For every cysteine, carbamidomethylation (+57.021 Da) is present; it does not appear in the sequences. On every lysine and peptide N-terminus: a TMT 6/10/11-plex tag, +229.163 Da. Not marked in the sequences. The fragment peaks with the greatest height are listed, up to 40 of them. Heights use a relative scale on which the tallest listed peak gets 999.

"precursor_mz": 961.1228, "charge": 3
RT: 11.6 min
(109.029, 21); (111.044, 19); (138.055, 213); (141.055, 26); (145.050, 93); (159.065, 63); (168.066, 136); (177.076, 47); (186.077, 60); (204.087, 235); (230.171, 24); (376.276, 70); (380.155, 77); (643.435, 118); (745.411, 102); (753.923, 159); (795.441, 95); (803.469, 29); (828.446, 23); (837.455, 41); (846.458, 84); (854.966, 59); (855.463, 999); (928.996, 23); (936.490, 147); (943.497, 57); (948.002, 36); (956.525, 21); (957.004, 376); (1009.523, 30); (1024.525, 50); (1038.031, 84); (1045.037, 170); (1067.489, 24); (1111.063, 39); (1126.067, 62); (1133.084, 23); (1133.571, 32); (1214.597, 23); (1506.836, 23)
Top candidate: not identified

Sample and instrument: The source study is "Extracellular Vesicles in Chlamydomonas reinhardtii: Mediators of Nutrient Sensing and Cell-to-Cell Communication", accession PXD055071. Source organism: Chlamydomonas reinhardtii. Recorded for this sample: material: extracellular vesicles from culture medium. Protein digestion was performed with trypsin. Measured on Orbitrap Fusion (HCD).